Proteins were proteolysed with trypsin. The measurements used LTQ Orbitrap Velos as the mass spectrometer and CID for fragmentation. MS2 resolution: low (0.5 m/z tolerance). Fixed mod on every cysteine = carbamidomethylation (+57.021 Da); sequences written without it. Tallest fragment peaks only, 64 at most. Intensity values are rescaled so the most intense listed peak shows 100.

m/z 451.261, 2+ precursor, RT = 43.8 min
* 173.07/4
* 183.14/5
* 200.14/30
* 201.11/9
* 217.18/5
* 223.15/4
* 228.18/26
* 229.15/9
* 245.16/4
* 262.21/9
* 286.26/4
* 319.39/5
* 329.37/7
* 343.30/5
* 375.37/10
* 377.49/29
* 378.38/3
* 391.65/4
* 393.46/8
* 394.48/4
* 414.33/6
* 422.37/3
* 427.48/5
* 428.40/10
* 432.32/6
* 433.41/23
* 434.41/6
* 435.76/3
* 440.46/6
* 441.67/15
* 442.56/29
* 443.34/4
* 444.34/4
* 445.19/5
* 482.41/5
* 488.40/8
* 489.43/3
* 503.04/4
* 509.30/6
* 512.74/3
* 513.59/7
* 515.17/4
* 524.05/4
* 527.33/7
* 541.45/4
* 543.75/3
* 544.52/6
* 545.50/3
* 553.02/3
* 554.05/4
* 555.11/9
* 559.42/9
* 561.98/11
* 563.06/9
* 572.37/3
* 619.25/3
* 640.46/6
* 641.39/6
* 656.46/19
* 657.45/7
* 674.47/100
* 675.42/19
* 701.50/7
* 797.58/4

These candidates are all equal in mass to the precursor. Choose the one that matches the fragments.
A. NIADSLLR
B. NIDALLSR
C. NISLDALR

B
Matched b and y ions by option: 6 for A, 12 for B and 5 for C.

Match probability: 0.99
Ion assignments: y6+ at 674.47, a2+ at 200.14, precursor-H2O++ at 442.56, b2+ at 228.18, y6+ M+1 at 675.42, y6-H2O+ at 656.46, y3+ at 375.37, y5+ at 559.42, y2+ at 262.21, y4+ at 488.40, b5+ at 527.33, b6+ at 640.46, b4+ at 414.33, b5-H2O+ at 509.30, b3+ at 343.30, y5-H2O+ at 541.45, y2-NH3+ at 245.16, y4+ M+1 at 489.43